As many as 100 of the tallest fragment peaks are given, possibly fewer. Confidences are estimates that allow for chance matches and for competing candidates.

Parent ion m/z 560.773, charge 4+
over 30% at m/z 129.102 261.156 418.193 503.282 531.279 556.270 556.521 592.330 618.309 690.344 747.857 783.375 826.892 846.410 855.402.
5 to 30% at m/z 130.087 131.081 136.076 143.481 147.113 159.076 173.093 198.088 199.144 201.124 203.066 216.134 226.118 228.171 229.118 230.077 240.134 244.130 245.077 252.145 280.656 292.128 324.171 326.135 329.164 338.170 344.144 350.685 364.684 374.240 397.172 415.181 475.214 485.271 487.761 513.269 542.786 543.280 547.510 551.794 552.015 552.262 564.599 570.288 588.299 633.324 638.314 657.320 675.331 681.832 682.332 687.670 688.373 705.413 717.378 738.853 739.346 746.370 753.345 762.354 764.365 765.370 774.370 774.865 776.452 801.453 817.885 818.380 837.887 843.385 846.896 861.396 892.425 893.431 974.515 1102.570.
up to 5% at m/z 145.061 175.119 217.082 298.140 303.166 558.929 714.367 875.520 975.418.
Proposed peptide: SKSDIGSADNYQKEVDEINK [near certain, 99%]
Modifications: none; Elemental formula: C93H150N26O38; Intensity explained: 76%; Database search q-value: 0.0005; Protein's organism: Caenorhabditis elegans; Measured neutral mass: 2239.063 Da; Residues the ladder does not order: S1-K2, K13-E14
Labelled peaks: y1-H2O 129.102 | y1-NH3 130.087 | y2^2+ 131.081 | imm Y 136.076 | internal GS 145.061 | y1 147.113 | internal SA 159.076 | internal DI-CO 201.124 | internal SD 203.066 | b2 216.134 | internal DE-CO 217.082 | internal DI 229.118 | internal DN 230.077 | y2-NH3 244.130 | internal DE 245.077 | y4^2+ 252.145 | y2 261.156 | internal YQ 292.128 | b3 303.166 | internal EVD-H2O 326.135 | b7-H2O^2+ 329.164 | b7^2+ 338.170 | internal EVD 344.144 | b8-H2O^2+ 364.684 | y3 374.240 | b4 418.193 | y4-H2O 485.271 | y8^2+ 487.761 | y4 503.282 | b5-H2O 513.269 | b5 531.279 | y9-H2O^2+ 542.786 | y9-NH3^2+ 543.280 | y9^2+ 551.794 | precursor-H2O^4+ 556.270 | precursor-NH3^4+ 556.521 | b6-H2O 570.288 | b6 588.299 | y5 618.309 | y10^2+ 633.324 | b7-H2O 657.320 | b7 675.331 | y11-NH3^2+ 681.832 | y11-NH3^2+ isotope 682.332 | y11^2+ 690.344 | y6 717.378 | y12-H2O^2+ 738.853 | y12-NH3^2+ 739.346 | b8 746.370 | y12^2+ 747.857 | b14-H2O^2+ 753.345 | b14^2+ 762.354 | y13-H2O^2+ 774.370 | y13-NH3^2+ 774.865 | y13^2+ 783.375 | y14-H2O^2+ 817.885 | y14-NH3^2+ 818.380 | y14^2+ 826.892 | b9-H2O 843.385 | y15-NH3^2+ 846.896 | y15^2+ 855.402 | b9 861.396 | y8 974.515 | y9 1102.570

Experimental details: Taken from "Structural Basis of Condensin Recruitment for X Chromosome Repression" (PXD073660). The sample was prepared from Caenorhabditis elegans. Recorded for this sample: treatment: BS3 cross-linking; dose: 0.5 mM BS3; extract: in-gel trypsin digest of cross-linked bands. Proteins were subjected to digestion with trypsin. Instrument = Orbitrap Ascend.